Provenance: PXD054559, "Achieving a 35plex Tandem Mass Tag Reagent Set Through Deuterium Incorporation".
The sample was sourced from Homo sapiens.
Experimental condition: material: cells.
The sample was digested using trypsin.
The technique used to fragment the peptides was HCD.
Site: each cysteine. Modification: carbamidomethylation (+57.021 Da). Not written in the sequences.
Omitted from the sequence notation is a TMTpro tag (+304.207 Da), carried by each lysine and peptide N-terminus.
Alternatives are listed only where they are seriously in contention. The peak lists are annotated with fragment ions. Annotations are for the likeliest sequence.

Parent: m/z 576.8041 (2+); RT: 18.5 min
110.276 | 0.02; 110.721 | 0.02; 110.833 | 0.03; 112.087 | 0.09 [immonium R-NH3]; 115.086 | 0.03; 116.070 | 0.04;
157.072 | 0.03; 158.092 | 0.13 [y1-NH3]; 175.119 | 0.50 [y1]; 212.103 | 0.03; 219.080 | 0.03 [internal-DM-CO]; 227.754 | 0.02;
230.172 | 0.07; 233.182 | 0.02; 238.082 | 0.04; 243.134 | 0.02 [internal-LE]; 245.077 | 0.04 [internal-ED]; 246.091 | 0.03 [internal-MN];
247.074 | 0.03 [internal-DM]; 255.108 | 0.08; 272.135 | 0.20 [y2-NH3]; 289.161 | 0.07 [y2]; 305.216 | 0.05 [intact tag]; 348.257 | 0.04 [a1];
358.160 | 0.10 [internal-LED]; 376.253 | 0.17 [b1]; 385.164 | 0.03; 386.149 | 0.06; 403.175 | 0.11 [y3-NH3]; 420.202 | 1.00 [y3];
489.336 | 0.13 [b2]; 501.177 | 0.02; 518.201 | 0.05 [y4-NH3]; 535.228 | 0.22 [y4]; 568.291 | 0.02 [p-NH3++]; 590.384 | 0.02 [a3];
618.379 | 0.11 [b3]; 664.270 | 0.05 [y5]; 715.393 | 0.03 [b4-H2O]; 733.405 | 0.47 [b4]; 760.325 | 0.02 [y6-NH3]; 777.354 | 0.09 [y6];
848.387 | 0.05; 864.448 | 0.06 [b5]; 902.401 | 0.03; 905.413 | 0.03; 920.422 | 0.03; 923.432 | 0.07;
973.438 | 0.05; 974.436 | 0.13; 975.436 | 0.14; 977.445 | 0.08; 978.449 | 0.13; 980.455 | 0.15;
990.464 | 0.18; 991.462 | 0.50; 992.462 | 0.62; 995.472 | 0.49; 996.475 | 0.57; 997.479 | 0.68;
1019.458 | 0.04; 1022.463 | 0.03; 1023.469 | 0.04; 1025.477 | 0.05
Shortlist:
1) ALEDMNR | 99%
Elemental formula: C41[13C]7H82N12[15N]2O16S | Monoisotopic mass: 1151.5929 Da | Explained intensity: 46% | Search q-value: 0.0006 | Source protein: Zinc finger protein ZPR1 (ZPR1, O75312) | Organism: Homo sapiens